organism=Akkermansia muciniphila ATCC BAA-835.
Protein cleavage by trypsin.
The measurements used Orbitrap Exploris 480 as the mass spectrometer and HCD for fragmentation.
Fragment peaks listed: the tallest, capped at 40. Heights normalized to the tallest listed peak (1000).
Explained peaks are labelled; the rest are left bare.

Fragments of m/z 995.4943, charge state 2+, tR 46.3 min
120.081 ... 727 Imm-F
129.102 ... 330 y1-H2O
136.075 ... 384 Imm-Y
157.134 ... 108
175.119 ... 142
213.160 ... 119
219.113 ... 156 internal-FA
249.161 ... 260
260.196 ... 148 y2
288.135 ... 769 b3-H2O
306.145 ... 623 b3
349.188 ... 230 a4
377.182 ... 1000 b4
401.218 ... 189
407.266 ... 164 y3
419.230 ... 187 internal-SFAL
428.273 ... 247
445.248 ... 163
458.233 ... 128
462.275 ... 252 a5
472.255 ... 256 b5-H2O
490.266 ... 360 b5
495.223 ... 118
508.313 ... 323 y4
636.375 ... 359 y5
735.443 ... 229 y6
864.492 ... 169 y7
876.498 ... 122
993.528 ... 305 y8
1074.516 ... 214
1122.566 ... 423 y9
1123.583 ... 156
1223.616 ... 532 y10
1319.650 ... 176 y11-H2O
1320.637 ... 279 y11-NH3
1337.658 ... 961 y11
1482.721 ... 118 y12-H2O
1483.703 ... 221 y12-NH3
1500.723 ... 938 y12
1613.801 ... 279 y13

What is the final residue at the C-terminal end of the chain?
Lysine, K.

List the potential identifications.
ASFALYNTEEEVQTFLK (confident)

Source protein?
Cysteine desulfurase (Amuc_0193, B2UM88), residues 382 to 398.

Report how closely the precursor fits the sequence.
Calculated m/z 995.4938 implies an error of +0.5 ppm.

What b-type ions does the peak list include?
b3, b4 and b5.